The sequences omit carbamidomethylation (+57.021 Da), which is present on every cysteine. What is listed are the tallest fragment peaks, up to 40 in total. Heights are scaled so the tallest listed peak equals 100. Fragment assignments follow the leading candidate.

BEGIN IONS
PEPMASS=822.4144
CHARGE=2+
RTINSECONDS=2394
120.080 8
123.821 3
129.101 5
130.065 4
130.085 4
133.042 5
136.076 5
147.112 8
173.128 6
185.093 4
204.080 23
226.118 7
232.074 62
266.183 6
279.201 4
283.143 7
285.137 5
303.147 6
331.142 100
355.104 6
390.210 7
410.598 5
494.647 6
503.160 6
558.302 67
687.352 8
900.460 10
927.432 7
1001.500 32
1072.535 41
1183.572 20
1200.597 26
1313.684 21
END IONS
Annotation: b3 331.14, y5 558.30, b2 232.07, y11 1072.54, y10 1001.50, y12 1200.60, a2 204.08, y13 1313.68, b12 1183.57, y9 900.46, y1 147.11, PAG internal 226.12, y3 390.21, a3 303.15, y1-H2O 129.10, a1 133.04, y1-NH3 130.09
Top hit: CAVLQATGGVEPAGWK
P(correct): 0.99
Next best: none found
Mods: only the fixed ones
Elemental formula: C72H114N20O22S
Precursor mass error: +0.3 ppm
Cleavages seen: 10 of 15
Source protein: C-type lectin domain family 14 member A (CLEC14A, Q86T13)
Protein's organism: Homo sapiens
Observed mass: 1642.814 Da
Residues the ladder does not order: C1-A2, G8-E11, G14-W15

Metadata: The origin of the sample is Homo sapiens. Experimental condition: material: urine; method: MStern blot, Q Exactive, 75 min gradient, DDA. Proteolytic enzyme: trypsin. Precursor fragmentation: HCD.